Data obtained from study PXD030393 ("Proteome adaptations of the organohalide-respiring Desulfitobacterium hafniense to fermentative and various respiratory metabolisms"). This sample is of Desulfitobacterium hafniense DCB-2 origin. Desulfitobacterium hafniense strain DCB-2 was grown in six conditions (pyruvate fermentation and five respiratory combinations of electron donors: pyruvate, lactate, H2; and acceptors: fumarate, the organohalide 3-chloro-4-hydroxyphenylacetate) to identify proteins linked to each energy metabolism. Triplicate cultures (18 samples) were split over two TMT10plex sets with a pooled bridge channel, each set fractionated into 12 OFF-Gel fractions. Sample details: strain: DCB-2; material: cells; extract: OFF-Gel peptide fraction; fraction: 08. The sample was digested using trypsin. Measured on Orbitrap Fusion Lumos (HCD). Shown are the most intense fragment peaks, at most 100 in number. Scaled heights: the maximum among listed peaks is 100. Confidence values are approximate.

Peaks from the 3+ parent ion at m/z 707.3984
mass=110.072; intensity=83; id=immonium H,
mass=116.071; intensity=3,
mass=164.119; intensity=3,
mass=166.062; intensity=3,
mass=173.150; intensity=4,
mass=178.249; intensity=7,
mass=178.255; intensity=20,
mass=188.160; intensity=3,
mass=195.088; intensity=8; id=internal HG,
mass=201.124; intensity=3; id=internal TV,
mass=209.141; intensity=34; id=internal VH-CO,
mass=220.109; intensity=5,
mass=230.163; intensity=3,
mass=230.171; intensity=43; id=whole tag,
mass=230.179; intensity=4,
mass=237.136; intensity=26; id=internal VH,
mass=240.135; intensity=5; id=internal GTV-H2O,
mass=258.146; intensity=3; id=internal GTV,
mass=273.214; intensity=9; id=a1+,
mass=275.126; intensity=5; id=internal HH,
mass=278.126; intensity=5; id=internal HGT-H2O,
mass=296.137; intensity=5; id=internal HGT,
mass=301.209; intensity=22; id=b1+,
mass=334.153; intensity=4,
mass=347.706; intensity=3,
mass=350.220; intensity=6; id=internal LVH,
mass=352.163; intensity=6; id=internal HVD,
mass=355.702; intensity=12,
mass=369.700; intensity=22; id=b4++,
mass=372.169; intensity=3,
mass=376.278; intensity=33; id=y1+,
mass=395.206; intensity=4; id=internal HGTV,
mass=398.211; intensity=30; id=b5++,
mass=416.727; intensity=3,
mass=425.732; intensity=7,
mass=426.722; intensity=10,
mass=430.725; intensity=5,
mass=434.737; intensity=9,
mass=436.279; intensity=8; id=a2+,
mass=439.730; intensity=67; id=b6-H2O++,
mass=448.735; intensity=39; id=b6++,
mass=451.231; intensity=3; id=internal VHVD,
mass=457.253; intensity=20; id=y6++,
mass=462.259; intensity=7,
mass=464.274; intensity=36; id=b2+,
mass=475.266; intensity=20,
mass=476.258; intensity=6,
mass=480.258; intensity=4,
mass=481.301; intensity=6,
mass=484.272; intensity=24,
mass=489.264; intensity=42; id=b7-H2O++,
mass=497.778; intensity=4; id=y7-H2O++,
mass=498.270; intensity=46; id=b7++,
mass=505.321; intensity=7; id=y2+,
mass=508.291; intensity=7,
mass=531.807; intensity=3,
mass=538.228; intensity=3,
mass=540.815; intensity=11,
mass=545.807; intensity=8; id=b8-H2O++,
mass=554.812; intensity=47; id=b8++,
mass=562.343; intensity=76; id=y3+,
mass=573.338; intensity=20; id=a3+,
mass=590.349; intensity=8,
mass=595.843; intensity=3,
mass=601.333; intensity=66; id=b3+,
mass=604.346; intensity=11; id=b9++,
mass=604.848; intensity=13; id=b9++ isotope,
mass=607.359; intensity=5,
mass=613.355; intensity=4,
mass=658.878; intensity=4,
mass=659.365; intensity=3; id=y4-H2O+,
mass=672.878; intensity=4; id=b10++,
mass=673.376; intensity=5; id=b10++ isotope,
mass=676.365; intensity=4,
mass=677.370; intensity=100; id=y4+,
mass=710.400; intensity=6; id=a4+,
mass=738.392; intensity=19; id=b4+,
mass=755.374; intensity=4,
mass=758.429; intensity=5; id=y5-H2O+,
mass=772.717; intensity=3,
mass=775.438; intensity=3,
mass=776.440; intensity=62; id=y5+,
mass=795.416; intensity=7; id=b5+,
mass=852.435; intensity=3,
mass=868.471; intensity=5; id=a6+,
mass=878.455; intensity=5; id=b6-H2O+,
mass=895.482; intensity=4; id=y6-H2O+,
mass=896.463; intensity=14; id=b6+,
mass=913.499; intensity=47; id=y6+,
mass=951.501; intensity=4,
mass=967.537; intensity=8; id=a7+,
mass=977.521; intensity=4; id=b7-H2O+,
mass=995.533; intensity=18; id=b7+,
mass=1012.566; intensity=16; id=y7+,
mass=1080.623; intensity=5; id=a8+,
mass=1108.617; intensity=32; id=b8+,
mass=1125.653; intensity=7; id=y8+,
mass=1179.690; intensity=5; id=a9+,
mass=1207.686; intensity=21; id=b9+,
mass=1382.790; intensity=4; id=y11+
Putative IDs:
1) [+229.1629]-AYHHGTVLVHVDGEK[+229.1629]	99%
Precursor error: +7.2 ppm; Backbone bonds with an ion: 14 of 14; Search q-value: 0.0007; Protein match: lipoate--protein ligase (Dhaf_2894, B8FYJ4); Position in protein: 146-160; Protein's organism: Desulfitobacterium hafniense; Residues whose order the peaks leave open: none